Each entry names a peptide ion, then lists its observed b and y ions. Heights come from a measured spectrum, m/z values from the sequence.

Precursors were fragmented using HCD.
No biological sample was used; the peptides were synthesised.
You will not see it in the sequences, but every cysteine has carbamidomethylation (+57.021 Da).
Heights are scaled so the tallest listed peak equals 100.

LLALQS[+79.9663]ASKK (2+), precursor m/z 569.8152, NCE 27
147.113=24.0 (y1)
227.175=79.0 (b2)
275.208=2.0 (y2)
298.213=45.0 (b3)
362.240=6.0 (y3)
411.297=6.0 (b4)
421.213=7.0 (y7^2+)
433.277=9.0 (y4)
456.731=71.0 (y8^2+)
513.273=38.0 (y9^2+)
539.355=3.0 (b5)
600.275=14.0 (y5)
728.334=13.0 (y6)
841.418=25.0 (y7)
912.455=100.0 (y8)
1025.539=5.0 (y9)

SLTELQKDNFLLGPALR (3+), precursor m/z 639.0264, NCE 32
175.119=12.0 (y1)
201.123=23.0 (b2)
228.650=9.0 (y4^2+)
257.161=2.0 (y5^2+)
288.203=3.0 (y2)
302.171=4.0 (b3)
313.703=2.0 (y6^2+)
359.240=3.0 (y3)
431.214=4.0 (b4)
456.293=31.0 (y4)
513.314=93.0 (y5)
515.264=4.0 (b9^2+)
544.298=4.0 (b5)
588.798=12.0 (b10^2+)
622.362=6.0 (y11^2+)
626.398=100.0 (y6)
672.356=4.0 (b6)
739.482=22.0 (y7)
778.920=1.0 (b14^2+)
807.454=4.0 (y14^2+)
857.978=15.0 (y15^2+)
886.551=5.0 (y8)
915.478=6.0 (b8)
1000.594=3.0 (y9)
1029.521=13.0 (b9)
1115.621=9.0 (y10)
1176.589=13.0 (b10)
1243.716=3.0 (y11)
1289.674=2.0 (b11)

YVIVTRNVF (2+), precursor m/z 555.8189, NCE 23
166.086=24.0 (y1)
263.139=54.0 (b2)
265.155=2.0 (y2)
368.211=2.0 (y6^2+)
376.223=14.0 (b3)
423.745=8.0 (b7^2+)
424.753=10.0 (y7^2+)
473.279=18.0 (b8^2+)
475.292=4.0 (b4)
535.299=3.0 (y4)
636.346=28.0 (y5)
732.440=3.0 (b6)
735.415=43.0 (y6)
846.483=9.0 (b7)
848.499=100.0 (y7)
945.552=14.0 (b8)
947.567=3.0 (y8)

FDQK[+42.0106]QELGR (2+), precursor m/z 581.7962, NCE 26
175.119=10.0 (y1)
232.140=68.0 (y2)
263.103=26.0 (b2)
345.224=34.0 (y3)
386.719=5.0 (y6^2+)
391.161=22.0 (b3)
450.749=70.0 (y7^2+)
474.267=56.0 (y4)
508.262=24.0 (y8^2+)
561.267=28.0 (b4)
602.326=100.0 (y5)
689.325=10.0 (b5)
772.431=77.0 (y6)
818.368=10.0 (b6)
900.490=38.0 (y7)
931.452=9.0 (b7)
1015.517=28.0 (y8)

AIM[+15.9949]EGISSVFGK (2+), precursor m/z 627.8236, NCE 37
147.113=39.0 (y1)
185.128=59.0 (b2)
204.134=64.0 (y2)
332.164=34.0 (b3)
351.203=100.0 (y3)
450.271=14.0 (y4)
518.228=7.0 (b5)
537.303=26.0 (y5)
624.335=72.0 (y6)
737.419=15.0 (y7)
794.441=61.0 (y8)
923.483=38.0 (y9)
1070.519=20.0 (y10)

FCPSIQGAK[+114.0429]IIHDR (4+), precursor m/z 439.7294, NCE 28
175.119=17.0 (y1)
214.106=3.0 (y3^2+)
270.648=3.0 (y4^2+)
290.146=14.0 (y2)
299.175=1.0 (y6^3+)
308.106=72.0 (b2)
322.854=2.0 (y7^3+)
327.190=2.0 (y5^2+)
341.861=4.0 (y8^3+)
405.159=2.0 (b3)
422.242=1.0 (y10^3+)
427.205=52.0 (y3)
448.259=25.0 (y6^2+)
483.604=38.0 (y12^3+)
483.778=22.0 (y7^2+)
492.191=34.0 (b4)
512.288=100.0 (y8^2+)
536.947=4.0 (y13^3+)
540.289=50.0 (y4)
576.318=15.0 (y9^2+)
605.275=10.0 (b5)
632.860=10.0 (y10^2+)
653.373=38.0 (y5)
676.376=15.0 (y11^2+)
895.511=5.0 (y6)
966.548=2.0 (y7)
1023.569=5.0 (y8)

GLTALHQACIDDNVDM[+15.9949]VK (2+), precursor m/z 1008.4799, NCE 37
147.113=68.8 (y1)
171.113=44.3 (b2)
246.181=52.4 (y2)
272.160=100.0 (b3)
343.198=82.0 (b4)
393.217=54.1 (y3)
456.282=31.2 (b5)
508.244=52.4 (y4)
533.279=6.6 (b10^2+)
590.793=4.9 (b11^2+)
593.341=86.9 (b6)
607.312=11.5 (y5)
648.306=4.9 (b12^2+)
705.328=4.9 (b13^2+)
721.399=72.1 (b7)
754.862=9.8 (b14^2+)
780.843=4.9 (y13^2+)
792.436=59.0 (b8)
836.382=18.0 (y7)
837.385=9.8 (y14^2+)
935.427=8.2 (b17^2+)
951.409=16.4 (y8)
952.467=47.5 (b9)
1064.493=4.9 (y9)
1065.551=26.2 (b10)
1180.578=13.1 (b11)
1224.524=6.6 (y10)
1295.605=37.7 (b12)
1409.648=18.0 (b13)
1423.619=4.9 (y12)
1508.716=4.9 (b14)
1560.678=4.9 (y13)
1623.743=6.6 (b15)

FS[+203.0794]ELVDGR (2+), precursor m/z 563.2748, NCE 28
232.140=100.0 (y2)
347.167=26.0 (y3)
446.236=28.0 (y4)
559.320=41.0 (y5)
688.362=42.0 (y6)

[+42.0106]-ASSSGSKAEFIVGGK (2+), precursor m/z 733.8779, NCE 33
147.113=25.0 (y1)
201.087=16.0 (b2)
204.134=29.0 (y2)
261.156=100.0 (y3)
288.119=8.0 (b3)
360.224=48.0 (y4)
424.193=2.0 (b9^2+)
432.173=3.0 (b5)
473.308=10.0 (y5)
474.779=3.0 (y9^2+)
497.727=2.0 (b10^2+)
518.295=2.0 (y10^2+)
519.205=3.0 (b6)
546.806=9.0 (y11^2+)
590.322=18.0 (y12^2+)
620.377=11.0 (y6)
633.838=12.0 (y13^2+)
647.299=2.0 (b7)
677.354=25.0 (y14^2+)
718.337=11.0 (b8)
749.419=8.0 (y7)
820.456=26.0 (y8)
847.379=18.0 (b9)
948.551=9.0 (y9)
994.448=17.0 (b10)
1035.583=8.0 (y10)
1092.605=14.0 (y11)
1107.532=7.0 (b11)
1179.637=16.0 (y12)
1206.600=3.0 (b12)
1266.669=3.0 (y13)